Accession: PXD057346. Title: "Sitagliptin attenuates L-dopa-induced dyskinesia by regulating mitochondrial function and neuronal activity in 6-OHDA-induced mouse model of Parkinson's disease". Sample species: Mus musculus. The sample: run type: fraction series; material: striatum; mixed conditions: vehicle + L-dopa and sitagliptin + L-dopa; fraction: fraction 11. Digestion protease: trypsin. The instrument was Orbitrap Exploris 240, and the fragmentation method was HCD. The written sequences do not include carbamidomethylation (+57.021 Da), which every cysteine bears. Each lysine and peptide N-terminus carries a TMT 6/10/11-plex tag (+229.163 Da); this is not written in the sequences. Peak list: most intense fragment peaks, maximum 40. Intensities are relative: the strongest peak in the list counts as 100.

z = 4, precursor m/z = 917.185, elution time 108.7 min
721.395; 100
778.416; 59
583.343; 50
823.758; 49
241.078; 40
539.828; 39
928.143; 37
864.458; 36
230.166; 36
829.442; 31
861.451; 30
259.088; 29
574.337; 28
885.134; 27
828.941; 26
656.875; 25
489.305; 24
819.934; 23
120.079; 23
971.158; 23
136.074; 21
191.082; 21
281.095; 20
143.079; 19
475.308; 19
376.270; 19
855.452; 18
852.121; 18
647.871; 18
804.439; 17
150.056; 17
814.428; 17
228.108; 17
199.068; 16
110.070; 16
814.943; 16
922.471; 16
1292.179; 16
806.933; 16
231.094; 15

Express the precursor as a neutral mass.
Applying (m/z − 1.00728) × 4 yields 3664.711 Da.

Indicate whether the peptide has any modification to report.
The answer is no.

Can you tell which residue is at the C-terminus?
Methionine, M.

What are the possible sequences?
KYGGITSFENTAIEVDREIAEEEEESMM
Assignment confidence: very high
Not ruled out: none

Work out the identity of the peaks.
120.079 imm. F
136.074 imm. Y
150.056 y1
230.166 cleaved tag
231.094 internal-EE-28
241.078 internal-EE-18
259.088 internal-EE
281.095 y2
489.305 b5(2+)
539.828 b6(2+)
574.337 b7-18(2+)
583.343 b7(2+)
647.871 b8-18(2+)
656.875 b8(2+)
721.395 b9(2+)
778.416 b10(2+)
819.934 b11-18(2+)
823.758 b18(3+)
828.941 b11(2+)
829.442 b11(2+)+i
855.452 b12-18(2+)
861.451 b19(3+)
864.458 b12(2+)
885.134 b20(3+)
928.143 b21(3+)
971.158 b22(3+)

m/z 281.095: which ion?
What appears at m/z 281.095 is y2, namely the last 2 residues (MM), charge 1+.

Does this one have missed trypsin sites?
After K1 and R17; 2 in total.